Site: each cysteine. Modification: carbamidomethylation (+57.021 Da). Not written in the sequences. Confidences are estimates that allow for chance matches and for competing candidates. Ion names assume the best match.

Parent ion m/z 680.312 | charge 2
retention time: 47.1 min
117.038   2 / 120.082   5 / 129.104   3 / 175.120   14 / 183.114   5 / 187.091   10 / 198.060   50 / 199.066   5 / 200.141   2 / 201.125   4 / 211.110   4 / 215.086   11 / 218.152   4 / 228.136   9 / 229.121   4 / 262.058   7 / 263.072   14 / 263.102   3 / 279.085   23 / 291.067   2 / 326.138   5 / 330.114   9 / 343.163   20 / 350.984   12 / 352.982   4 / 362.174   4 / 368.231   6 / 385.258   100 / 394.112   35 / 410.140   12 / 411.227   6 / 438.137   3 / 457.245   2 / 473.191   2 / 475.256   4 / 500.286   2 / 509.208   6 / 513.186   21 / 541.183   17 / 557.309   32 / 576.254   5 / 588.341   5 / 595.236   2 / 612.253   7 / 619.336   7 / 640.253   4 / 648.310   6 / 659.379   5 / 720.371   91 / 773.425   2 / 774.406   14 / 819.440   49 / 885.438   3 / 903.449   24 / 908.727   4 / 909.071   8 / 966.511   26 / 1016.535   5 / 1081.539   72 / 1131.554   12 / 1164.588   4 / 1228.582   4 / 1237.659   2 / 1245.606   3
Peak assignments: 175.120 -> y1 +R, 385.258 -> y3 +PI, 500.286 -> y4 +D, 557.309 -> y5 +G, 720.371 -> y6 +Y, 819.440 -> y7 +V, 966.511 -> y8 +F, 1081.539 -> y9 +D, 1228.582 -> y10 +M[+15.9949], 279.085 -> b2 +MM[+15.9949], 394.112 -> b3 +D, 541.183 -> b4 +F, 640.253 -> b5 +V, 368.231 -> y3-NH3, 215.086 -> b2-CH4SO, 330.114 -> b3-CH4SO, 576.254 -> b5-CH4SO, 513.186 -> a4, 612.253 -> a5, 648.310 -> precursor-CH4SO++, 263.072 -> int(M[+15.9949]D), 263.102 -> int(DF), 362.174 -> int(DFV), 410.140 -> int(M[+15.9949]DF), 509.208 -> int(M[+15.9949]DFV), 120.082 -> immonium F
Rank 1: MM[+15.9949]DFVYGDPIR (strong, 90%) / M[+15.9949]MDFVYGDPIR (very weak, 10%)
Chemical formula: C60H90N14O18S2
Matched intensity: 68%
Protein: RING finger protein 11 (RNF11, Q9Y3C5)
Observed mass: 1358.609 Da
Residues the ladder does not order: P9-I10

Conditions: Biological source: Homo sapiens. Acquired with HCD fragmentation.